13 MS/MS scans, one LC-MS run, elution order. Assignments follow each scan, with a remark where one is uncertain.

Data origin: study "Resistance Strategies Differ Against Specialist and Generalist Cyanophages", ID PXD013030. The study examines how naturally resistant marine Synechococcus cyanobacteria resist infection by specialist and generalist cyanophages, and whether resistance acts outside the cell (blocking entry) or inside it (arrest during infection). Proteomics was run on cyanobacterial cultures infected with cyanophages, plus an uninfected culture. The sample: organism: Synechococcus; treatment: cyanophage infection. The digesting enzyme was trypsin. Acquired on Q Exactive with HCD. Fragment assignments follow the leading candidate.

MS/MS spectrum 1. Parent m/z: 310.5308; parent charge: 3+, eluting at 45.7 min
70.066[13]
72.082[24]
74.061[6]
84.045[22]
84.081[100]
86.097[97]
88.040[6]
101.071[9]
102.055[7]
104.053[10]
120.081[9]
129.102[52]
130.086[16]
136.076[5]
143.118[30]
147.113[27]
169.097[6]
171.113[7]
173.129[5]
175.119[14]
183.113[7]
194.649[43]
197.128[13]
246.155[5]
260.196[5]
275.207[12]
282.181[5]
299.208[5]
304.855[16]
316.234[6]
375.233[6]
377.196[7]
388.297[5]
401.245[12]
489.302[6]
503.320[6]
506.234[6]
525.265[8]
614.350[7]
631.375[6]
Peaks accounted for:
m/z 74.06: y1++
m/z 84.08: K-NH3 immonium
m/z 86.10: L/I immonium
m/z 88.04: D immonium
m/z 129.10: y1-H2O
m/z 130.09: y1-NH3
m/z 147.11: y1
m/z 183.11: b2-NH3
m/z 275.21: y2
m/z 304.86: prec-NH3+++
m/z 401.25: y7++
m/z 503.32: y4
Top candidate: KAINLDKK (75%)
Measured neutral mass: 928.571 Da

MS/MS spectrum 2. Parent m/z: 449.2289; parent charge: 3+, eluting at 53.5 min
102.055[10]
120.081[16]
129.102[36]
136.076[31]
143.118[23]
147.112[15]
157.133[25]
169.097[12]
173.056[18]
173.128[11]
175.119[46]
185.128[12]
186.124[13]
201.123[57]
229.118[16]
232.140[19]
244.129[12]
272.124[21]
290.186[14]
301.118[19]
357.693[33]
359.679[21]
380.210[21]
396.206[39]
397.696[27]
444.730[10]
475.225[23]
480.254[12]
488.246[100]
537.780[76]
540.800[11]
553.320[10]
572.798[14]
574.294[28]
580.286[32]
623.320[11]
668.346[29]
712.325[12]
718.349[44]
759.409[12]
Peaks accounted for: none made
Top candidate: unidentified
Measured neutral mass: 1344.665 Da

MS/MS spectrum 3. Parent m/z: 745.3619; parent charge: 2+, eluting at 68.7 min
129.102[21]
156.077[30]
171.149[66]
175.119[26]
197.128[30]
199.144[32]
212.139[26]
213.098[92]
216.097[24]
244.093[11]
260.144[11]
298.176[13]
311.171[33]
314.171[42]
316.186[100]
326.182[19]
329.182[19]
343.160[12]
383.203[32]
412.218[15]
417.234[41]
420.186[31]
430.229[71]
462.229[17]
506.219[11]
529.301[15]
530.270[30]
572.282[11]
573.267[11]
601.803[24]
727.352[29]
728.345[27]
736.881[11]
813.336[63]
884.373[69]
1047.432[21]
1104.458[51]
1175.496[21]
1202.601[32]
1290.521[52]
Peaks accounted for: none made
Top candidate: not identified
Measured neutral mass: 1488.709 Da

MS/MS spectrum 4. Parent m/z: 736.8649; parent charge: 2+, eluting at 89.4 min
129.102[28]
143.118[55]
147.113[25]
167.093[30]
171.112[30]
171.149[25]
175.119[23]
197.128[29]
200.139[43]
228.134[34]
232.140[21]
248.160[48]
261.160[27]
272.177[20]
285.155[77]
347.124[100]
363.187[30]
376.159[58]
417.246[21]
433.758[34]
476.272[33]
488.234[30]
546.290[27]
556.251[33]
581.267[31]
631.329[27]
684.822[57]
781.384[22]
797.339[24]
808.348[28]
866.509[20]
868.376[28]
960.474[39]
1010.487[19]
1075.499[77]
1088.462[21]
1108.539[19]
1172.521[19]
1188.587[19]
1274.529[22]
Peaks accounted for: none made
Top candidate: unidentified
Measured neutral mass: 1471.715 Da

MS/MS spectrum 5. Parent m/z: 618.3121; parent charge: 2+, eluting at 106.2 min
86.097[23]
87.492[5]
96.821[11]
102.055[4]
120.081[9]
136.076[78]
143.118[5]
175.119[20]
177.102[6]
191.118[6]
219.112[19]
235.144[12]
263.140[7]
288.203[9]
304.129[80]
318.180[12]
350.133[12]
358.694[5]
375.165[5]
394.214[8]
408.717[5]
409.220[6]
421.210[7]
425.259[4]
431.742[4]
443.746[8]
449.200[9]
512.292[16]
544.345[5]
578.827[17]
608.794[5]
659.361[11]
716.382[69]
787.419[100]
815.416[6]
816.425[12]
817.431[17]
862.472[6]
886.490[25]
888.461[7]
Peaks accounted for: none made
Top candidate: not identified
Measured neutral mass: 1234.610 Da

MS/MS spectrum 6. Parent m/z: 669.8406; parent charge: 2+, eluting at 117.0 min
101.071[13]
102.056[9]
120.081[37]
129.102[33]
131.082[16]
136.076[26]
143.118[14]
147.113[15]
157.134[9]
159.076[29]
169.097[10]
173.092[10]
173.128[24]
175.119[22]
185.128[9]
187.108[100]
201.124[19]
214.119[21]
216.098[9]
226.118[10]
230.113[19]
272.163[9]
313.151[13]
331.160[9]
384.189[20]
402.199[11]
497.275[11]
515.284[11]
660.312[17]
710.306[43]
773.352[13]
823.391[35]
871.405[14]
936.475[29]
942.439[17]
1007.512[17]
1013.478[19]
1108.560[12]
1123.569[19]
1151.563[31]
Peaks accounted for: none made
Top candidate: unassigned
Measured neutral mass: 1337.667 Da

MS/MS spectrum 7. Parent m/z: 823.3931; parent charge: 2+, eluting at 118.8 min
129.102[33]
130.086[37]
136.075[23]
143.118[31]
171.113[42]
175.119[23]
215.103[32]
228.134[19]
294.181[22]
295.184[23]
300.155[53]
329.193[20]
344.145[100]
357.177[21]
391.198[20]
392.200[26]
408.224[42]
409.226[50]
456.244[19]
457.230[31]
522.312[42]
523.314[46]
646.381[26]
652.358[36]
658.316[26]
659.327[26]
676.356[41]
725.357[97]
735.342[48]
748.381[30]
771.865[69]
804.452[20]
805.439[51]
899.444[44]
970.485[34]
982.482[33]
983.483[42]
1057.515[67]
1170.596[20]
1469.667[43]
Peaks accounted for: none made
Top candidate: not identified
Measured neutral mass: 1644.772 Da

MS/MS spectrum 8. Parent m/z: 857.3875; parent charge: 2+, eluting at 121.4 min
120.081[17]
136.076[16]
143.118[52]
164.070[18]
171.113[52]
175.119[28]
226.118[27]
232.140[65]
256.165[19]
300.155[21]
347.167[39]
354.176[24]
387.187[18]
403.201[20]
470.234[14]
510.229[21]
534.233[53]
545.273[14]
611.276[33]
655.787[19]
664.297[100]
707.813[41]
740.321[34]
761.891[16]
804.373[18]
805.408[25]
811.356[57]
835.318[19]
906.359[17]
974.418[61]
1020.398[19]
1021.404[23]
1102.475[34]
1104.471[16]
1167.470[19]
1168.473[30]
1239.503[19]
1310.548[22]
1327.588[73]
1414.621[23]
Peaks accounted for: none made
Top candidate: no confident match
Measured neutral mass: 1712.760 Da
Seems to contain ions of: AALM(ox)AAFNAADDPM(ox)DR, charge 2, m/z 856.37; its peaks: y1 175.12, b3 256.17, b4 403.20, y4 534.23, b6 545.27, y8 906.36, y10 1167.47

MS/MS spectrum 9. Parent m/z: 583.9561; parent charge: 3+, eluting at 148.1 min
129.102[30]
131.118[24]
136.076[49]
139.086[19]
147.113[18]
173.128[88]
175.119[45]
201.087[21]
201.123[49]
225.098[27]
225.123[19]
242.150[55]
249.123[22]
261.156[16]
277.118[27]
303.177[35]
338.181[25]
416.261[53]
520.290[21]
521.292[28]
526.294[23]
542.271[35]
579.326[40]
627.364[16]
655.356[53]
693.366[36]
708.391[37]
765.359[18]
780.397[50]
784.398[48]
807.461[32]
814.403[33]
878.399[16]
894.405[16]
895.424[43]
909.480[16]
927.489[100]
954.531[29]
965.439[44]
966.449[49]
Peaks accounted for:
m/z 136.08: Y immonium
m/z 175.12: y1
m/z 201.09: int. EA
m/z 225.10: b2
m/z 242.15: int. LQ
m/z 303.18: y2
m/z 338.18: b3
m/z 416.26: y3
m/z 542.27: b5
m/z 579.33: y4
m/z 627.36: a6
m/z 655.36: b6
m/z 693.37: y5
m/z 780.40: y6
m/z 784.40: b7
m/z 878.40: y7-NH3
m/z 895.42: y7
Top candidate: SHLFGLEADSNYLQR (99%)
Formula: C77H116N22O25
Bond coverage: 12 of 14
Measured neutral mass: 1748.846 Da

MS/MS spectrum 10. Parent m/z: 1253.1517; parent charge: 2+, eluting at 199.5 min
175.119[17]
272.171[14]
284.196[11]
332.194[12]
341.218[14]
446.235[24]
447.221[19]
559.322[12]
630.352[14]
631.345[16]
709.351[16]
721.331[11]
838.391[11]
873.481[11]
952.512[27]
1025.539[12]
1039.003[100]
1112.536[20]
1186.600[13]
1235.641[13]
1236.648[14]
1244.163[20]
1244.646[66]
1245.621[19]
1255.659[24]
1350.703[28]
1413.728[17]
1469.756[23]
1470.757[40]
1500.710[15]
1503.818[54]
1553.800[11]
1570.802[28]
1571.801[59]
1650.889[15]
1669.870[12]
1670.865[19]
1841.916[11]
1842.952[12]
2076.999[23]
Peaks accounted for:
m/z 709.35: b7-NH3
m/z 838.39: b8-NH3
m/z 952.51: y8
m/z 1244.65: prec-NH3++
m/z 1503.82: y14
m/z 1553.80: b15
m/z 1650.89: y15
Top candidate: QLAEGNLEFPGLANVPTHLELDK (60%)
Measured neutral mass: 2504.289 Da

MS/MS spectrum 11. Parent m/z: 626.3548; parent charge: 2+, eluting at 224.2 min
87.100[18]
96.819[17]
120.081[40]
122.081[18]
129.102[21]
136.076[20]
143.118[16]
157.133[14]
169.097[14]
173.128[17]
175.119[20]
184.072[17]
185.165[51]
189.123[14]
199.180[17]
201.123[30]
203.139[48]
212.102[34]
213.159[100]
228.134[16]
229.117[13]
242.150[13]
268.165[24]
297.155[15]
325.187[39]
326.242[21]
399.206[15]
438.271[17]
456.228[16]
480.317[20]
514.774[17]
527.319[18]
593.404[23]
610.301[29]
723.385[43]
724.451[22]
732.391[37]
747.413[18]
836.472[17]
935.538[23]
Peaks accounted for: none made
Top candidate: unassigned
Measured neutral mass: 1250.695 Da

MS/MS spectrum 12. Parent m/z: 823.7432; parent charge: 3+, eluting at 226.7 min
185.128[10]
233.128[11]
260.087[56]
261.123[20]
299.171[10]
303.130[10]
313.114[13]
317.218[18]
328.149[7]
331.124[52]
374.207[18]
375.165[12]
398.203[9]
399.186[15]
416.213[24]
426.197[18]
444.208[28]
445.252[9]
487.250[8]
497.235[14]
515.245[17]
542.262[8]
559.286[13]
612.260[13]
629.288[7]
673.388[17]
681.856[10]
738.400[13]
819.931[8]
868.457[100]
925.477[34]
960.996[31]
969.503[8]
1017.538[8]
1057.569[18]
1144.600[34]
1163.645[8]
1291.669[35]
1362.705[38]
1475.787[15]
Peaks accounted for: none made
Top candidate: none found
Measured neutral mass: 2468.208 Da

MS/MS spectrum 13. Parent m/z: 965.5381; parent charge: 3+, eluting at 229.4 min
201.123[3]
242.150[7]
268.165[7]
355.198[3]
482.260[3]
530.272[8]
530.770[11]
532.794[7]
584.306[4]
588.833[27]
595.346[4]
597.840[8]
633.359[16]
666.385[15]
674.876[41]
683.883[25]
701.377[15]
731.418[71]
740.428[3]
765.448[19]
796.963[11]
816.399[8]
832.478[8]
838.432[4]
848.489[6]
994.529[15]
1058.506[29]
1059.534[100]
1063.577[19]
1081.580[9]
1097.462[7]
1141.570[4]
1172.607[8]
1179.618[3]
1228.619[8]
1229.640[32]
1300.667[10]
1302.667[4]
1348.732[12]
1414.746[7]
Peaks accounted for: none made
Top candidate: not identified
Measured neutral mass: 2893.592 Da